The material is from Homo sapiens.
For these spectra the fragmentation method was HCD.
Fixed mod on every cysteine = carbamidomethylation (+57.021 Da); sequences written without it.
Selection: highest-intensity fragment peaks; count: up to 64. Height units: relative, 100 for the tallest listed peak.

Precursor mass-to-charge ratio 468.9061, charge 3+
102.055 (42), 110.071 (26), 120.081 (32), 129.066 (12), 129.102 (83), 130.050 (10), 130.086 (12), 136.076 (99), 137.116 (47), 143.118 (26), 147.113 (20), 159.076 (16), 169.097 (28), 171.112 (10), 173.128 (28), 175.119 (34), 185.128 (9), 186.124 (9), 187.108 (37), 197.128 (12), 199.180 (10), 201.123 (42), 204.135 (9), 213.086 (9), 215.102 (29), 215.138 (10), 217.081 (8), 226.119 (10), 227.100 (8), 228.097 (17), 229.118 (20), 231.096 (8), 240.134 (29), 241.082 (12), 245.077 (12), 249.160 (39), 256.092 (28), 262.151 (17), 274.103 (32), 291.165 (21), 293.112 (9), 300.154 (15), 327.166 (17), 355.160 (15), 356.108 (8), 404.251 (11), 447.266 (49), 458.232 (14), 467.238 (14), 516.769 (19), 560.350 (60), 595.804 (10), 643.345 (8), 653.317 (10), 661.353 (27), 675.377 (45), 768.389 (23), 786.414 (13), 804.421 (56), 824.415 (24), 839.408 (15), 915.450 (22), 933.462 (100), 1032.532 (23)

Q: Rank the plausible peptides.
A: VDGTVEEDLGKSR
Chance of being right: 0.99
Other possibilities: none

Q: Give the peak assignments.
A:
y8: 933.462
y5: 560.350
y7: 804.421
y4: 447.266
y6: 675.377
imm(E): 102.055
a2: 187.108
y1: 175.119
DGT internal: 274.103
b2: 215.102
DGT-H2O internal: 256.092
y9: 1032.532
y8-H2O: 915.450
y9++: 516.769
y2: 262.151
b4-H2O: 355.160
y8-H2O++: 458.232
y8++: 467.238
y7-H2O: 786.414
y12++: 653.317
y11++: 595.804

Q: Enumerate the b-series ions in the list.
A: b2.

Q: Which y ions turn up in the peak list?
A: y1, y2, y4, y5, y6, y7, y8, y9, y11 and y12.

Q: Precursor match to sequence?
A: Calculation gives m/z 468.9037, hence an error of +5.1 ppm.